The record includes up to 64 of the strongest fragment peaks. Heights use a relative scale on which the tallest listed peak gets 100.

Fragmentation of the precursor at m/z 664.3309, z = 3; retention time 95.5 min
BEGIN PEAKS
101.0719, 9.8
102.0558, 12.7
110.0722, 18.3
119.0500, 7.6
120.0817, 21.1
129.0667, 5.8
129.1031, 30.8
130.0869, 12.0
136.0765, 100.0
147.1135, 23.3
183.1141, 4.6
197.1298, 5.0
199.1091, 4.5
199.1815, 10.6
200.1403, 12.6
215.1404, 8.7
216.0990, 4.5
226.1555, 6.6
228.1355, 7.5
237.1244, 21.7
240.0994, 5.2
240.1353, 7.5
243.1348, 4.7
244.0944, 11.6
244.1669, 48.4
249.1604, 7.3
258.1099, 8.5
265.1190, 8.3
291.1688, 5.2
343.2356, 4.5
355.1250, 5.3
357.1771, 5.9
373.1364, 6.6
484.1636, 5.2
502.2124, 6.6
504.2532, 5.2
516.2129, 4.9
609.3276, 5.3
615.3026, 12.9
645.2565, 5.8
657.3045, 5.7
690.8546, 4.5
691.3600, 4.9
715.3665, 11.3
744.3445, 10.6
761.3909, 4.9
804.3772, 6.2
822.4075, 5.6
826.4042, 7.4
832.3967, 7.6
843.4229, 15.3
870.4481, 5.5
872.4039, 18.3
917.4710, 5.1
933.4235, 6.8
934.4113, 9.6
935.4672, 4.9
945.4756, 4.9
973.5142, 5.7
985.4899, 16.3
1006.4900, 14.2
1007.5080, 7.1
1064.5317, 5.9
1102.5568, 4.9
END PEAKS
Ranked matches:
1. KN(+0.98)EELEQLYQDQEVPK, probability 99%
Modifications: deamidation on N2
Chemical formula: C86H135N21O33
Monoisotopic mass: 1989.9531 Da
Share of listed intensity explained: 62%
Protein match: Pyridoxine-5'-phosphate oxidase (PNPO, Q9NVS9)
Protein positions: 187-202
Neutral mass: 1989.971 Da
Peak identities:
136.0765 → Imm-Y
244.1669 → y(2)
129.1031 → y(1)-H2O
147.1135 → y(1)
872.4039 → b(7)
985.4899 → b(8)
843.4229 → y(7)
1006.4900 → y(8)
615.3026 → b(5)
102.0558 → Imm-E
130.0869 → y(1)-NH3
244.0944 → int QD
715.3665 → y(6)
744.3445 → b(6)
101.0719 → Imm-Q
215.1404 → int EL-CO
258.1099 → int EQ
826.4042 → y(7)-NH3
502.2124 → b(4)
226.1555 → y(2)-H2O
373.1364 → int DQE
357.1771 → int QEV
355.1250 → int DQE-H2O
240.0994 → int EQ-H2O
197.1298 → int VP
1102.5568 → y(9)-NH3
243.1348 → int EL
216.0990 → int QD-CO
343.2356 → y(3)

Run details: Sample: Homo sapiens. Recorded for this sample: method: Q Exactive, LC-MS/MS. Proteolysis: trypsin. Frag. method: HCD.